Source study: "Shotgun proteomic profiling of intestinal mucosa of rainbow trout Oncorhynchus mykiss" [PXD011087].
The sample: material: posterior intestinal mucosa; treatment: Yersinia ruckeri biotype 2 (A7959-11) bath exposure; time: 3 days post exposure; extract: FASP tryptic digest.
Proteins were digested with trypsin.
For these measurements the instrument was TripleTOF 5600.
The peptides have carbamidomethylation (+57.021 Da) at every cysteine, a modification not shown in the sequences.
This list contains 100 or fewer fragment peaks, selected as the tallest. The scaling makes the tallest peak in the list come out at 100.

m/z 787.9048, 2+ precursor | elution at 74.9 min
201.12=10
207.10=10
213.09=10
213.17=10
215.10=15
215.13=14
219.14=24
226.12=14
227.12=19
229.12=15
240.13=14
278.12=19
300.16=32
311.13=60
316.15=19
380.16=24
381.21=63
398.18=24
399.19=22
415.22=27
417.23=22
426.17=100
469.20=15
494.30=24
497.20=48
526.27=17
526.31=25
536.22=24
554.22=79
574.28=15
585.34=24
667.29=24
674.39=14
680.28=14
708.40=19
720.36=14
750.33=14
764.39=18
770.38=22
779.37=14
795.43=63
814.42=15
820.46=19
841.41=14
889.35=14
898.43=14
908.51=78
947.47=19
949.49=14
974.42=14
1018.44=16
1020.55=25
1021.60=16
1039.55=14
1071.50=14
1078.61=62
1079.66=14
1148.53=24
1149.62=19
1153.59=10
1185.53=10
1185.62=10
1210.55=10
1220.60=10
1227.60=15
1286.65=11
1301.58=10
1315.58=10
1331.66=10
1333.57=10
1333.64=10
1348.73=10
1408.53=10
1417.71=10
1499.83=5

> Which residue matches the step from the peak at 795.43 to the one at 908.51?
A difference of 113.08 is observed; it matches leucine or isoleucine (L/I), residue mass 113.08.

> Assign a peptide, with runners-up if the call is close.
[-17.0265]-QAQDAGLLSDVISFK [confident]

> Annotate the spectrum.
b3 311.13 | y3 381.21 | LSDV internal 415.22 | b4 426.17 | a5 469.20 | y4 494.30 | b5 497.20 | b6-H2O 536.22 | b6 554.22 | y6 708.40 | y7 795.43 | y8 908.51 | y9 1021.60 | y10 1078.61

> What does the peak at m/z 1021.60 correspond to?
m/z 1021.60 is y9: the last 9 residues (LLSDVISFK), charge 1+.

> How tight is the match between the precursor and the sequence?
The m/z calculates to 787.9067, so the error is -2.4 ppm.

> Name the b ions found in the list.
b3, b4, b5 and b6.

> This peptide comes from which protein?
Trifunctional enzyme subunit beta, mitochondrial (A0A8C7S499), residues 307 to 321 (shared; other genes: 4).